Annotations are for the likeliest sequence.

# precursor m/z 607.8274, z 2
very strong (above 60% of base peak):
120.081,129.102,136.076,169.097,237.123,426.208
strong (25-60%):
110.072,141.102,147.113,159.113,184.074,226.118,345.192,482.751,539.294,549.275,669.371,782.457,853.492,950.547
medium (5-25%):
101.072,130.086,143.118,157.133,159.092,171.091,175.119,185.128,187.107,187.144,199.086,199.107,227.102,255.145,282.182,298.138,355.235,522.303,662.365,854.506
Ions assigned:
m/z 522.30: y4
m/z 669.37: y5 +F
m/z 782.46: y6 +L
m/z 853.49: y7 +A
m/z 950.55: y8 +P
m/z 237.12: a2
m/z 282.18: PAL internal
m/z 120.08: immonium F
m/z 136.08: immonium Y
Suggested sequence: TYPALFGLYR[Methyl] (very low, 25%)
Observed mass: 1213.640 Da

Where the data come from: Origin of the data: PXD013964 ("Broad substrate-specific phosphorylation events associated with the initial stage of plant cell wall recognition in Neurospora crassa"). Species sampled: Neurospora crassa. Sample conditions: strain: FGSC 2489; genotype: wild type; medium: Vogel's salts, pre-grown on 2% sucrose; treatment: glucomannodextrins; dose: 2 mM; time: 2 minute. The proteins underwent trypsin digestion. MS instrument: Q Exactive.